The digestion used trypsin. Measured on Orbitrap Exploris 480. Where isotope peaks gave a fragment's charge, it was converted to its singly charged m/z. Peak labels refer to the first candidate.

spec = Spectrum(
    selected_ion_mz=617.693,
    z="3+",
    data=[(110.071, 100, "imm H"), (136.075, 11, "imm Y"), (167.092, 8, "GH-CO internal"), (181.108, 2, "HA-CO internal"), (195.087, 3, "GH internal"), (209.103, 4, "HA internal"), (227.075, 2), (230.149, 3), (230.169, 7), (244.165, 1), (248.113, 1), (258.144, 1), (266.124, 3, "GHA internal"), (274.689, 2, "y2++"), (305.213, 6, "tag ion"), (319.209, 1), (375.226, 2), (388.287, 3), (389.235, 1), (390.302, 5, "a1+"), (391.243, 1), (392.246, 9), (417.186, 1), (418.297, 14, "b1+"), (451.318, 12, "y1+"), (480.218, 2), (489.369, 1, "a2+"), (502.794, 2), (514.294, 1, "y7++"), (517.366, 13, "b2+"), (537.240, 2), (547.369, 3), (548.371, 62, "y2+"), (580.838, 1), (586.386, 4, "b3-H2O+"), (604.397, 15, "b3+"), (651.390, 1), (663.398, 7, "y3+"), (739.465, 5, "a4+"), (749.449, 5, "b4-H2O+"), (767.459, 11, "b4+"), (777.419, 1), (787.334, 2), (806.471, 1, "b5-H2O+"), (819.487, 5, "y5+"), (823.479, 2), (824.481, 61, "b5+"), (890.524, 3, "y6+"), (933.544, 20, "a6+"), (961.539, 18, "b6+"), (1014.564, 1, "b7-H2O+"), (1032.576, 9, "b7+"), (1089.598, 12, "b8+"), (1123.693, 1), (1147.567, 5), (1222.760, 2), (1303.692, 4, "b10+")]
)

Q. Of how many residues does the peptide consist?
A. The peptide is 12 residues long.

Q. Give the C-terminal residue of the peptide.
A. The residue is lysine (K).

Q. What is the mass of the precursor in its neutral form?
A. First m/z − 1.00728, then × 3: 1850.057 Da.

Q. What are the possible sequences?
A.
1. [TMTpro]-LVSYGHAGVDPK[TMTpro] - confident, 99%

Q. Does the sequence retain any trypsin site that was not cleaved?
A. Zero.

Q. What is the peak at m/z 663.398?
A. The identity of the m/z 663.398 peak is y3+: the last 3 residues (DPK), charge 1+.

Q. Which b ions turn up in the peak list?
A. b1, b2, b3, b4, b5, b6, b7, b8 and b10.

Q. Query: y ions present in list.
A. y1, y2, y3, y5, y6 and y7.